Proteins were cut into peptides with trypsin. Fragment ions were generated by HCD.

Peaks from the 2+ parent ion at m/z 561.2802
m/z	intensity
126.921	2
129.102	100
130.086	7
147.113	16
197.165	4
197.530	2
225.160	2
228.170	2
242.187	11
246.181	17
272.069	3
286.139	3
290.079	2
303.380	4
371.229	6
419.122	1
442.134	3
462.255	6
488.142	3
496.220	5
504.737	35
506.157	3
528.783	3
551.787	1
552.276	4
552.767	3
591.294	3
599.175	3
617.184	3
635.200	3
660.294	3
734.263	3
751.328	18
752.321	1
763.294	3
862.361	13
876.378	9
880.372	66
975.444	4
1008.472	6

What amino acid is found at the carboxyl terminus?
Lysine, symbol K.

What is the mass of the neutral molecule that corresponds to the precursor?
Computed: 1120.546 Da. Method: (m/z − 1.00728) × 2.

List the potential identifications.
LKEC[Carbamidomethyl]ESEVK (99%)

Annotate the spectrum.
y1-H2O = 129.102, y1-NH3 = 130.086, y1 = 147.113, b2-NH3 = 225.160, y2-H2O = 228.170, b2 = 242.187, y2 = 246.181, internal EC[Carbamidomethyl]-H2O = 272.069, internal EC[Carbamidomethyl] = 290.079, b3 = 371.229, internal EC[Carbamidomethyl]E = 419.122, y4 = 462.255, y8-NH3^2+ = 496.220, y8^2+ = 504.737, internal EC[Carbamidomethyl]ES = 506.157, precursor-H2O^2+ = 552.276, precursor-NH3^2+ = 552.767, y5 = 591.294, y6 = 751.328, y7-H2O = 862.361, b7 = 876.378, y7 = 880.372, b8 = 975.444, y8 = 1008.472

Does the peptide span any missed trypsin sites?
Missed after K2; count 1.

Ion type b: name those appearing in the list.
b2, b3, b7 and b8.